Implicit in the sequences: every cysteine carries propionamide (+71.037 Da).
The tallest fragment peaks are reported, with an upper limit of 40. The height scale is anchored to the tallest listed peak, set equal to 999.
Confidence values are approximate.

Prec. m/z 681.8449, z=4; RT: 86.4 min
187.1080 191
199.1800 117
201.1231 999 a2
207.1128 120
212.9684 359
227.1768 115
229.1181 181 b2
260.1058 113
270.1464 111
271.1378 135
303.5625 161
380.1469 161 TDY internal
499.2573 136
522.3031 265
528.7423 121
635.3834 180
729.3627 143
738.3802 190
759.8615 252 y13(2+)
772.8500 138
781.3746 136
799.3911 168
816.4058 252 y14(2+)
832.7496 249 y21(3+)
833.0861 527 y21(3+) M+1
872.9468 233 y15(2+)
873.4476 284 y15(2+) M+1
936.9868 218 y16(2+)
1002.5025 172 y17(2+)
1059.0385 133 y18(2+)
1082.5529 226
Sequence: DLTDYLMKILTERGYSFTTTAER (90%)
PTMs: none
Chemical formula: C120H190N30O40S
Theoretical neutral mass: 2723.3476 Da
Share of listed intensity explained: 54%
Bond coverage: 7 of 22
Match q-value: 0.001
Residues the ladder does not order: D1-L2, T3-Y5, T11-R23

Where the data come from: Sample species: Bos taurus. Digestion enzyme: trypsin. Mass spectrometer used: Q Exactive HF.